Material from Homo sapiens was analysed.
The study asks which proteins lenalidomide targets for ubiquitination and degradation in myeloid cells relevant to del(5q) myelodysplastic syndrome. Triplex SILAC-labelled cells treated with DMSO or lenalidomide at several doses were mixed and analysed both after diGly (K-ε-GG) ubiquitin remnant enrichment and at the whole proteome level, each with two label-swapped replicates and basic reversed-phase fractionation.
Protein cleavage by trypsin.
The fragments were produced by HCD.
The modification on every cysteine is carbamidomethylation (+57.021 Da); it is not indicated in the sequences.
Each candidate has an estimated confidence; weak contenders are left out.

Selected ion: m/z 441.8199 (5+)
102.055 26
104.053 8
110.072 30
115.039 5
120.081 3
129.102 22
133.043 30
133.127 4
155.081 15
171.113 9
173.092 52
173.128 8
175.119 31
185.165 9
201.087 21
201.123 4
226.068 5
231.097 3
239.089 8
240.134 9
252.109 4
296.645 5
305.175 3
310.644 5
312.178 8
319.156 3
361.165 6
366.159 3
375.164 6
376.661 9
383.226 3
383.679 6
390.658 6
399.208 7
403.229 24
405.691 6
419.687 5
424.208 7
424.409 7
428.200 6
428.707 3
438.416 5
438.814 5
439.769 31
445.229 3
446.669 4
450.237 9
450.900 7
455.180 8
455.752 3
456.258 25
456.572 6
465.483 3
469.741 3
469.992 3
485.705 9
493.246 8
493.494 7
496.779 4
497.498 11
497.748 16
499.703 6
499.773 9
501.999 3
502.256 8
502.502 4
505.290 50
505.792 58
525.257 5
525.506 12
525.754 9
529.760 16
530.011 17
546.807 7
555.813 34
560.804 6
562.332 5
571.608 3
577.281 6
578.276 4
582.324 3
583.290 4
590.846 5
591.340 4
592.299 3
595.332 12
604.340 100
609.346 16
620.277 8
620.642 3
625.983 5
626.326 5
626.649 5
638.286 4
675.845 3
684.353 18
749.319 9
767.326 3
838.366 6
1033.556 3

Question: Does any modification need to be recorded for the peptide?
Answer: No, none to report.

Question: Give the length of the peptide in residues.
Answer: 18 residues.

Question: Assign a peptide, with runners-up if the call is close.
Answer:
- AEEKENHCPTMLRPLSHR: 0.99

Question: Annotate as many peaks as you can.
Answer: [(102.055, "imm. E"), (104.053, "imm. M"), (110.072, "imm. H"), (133.043, "imm. C(cam)"), (173.092, "a_2"), (173.128, "int(LS-CO)"), (175.119, "y_1"), (201.087, "b_2"), (201.123, "int(LS)"), (252.109, "int(NH)"), (305.175, "y_5 2+"), (312.178, "y_2"), (383.226, "y_6 2+"), (399.208, "y_3"), (403.229, "y_10 3+"), (419.687, "b_7 2+"), (438.416, "parent-NH3 5+"), (439.769, "y_7 2+"), (456.572, "y_11 3+"), (496.779, "y_8-NH3 2+"), (499.703, "b_8 2+"), (502.256, "y_12 3+"), (505.290, "y_8 2+"), (505.792, "y_8 2+ isotope"), (546.807, "y_9-H2O 2+"), (555.813, "y_9 2+"), (583.290, "y_14 3+"), (591.340, "y_5-H2O"), (595.332, "y_10-H2O 2+"), (604.340, "y_10 2+"), (609.346, "y_5"), (625.983, "y_15 3+"), (675.845, "y_11-NH3 2+"), (684.353, "y_11 2+"), (838.366, "b_7")]